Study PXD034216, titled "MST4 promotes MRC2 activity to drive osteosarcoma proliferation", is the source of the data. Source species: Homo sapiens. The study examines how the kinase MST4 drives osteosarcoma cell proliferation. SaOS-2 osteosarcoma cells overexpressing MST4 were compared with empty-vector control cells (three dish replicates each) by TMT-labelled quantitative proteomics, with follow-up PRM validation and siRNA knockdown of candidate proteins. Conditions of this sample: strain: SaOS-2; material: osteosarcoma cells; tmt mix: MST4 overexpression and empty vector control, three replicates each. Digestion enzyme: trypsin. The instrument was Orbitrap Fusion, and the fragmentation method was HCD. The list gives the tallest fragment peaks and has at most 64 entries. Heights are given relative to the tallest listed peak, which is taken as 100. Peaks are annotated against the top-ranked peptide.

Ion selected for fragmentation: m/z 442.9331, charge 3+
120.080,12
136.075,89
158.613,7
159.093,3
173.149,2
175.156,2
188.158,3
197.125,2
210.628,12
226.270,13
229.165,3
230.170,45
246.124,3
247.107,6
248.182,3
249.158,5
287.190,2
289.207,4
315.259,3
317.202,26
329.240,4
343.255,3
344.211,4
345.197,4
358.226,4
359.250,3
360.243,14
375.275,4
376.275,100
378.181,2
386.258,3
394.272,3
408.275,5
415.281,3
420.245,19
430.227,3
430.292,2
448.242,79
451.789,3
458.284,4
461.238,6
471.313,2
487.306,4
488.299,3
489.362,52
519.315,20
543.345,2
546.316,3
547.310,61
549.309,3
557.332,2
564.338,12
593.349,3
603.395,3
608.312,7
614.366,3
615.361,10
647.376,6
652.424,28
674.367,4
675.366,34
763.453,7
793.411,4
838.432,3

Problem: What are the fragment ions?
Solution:
mz,ion
376.275,y1 +K(tmt)
489.362,y2 +L
652.424,y3 +Y
317.202,b1 +(tmt)-S
448.242,b2 +M
547.310,b3 +V
675.366,b4 +Q
838.432,b5 +Y
359.250,y1-17
763.453,y4-17
430.227,b2-18
289.207,a1
420.245,a2
519.315,a3
647.376,a4
136.075,immonium Y
230.170,cleaved tag

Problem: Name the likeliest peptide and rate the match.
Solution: (tmt)-SMVQYLK(tmt) [almost certain]

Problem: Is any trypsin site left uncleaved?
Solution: Zero.

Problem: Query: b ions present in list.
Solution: b1, b2, b3, b4 and b5.

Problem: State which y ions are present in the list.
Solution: y1, y2 and y3.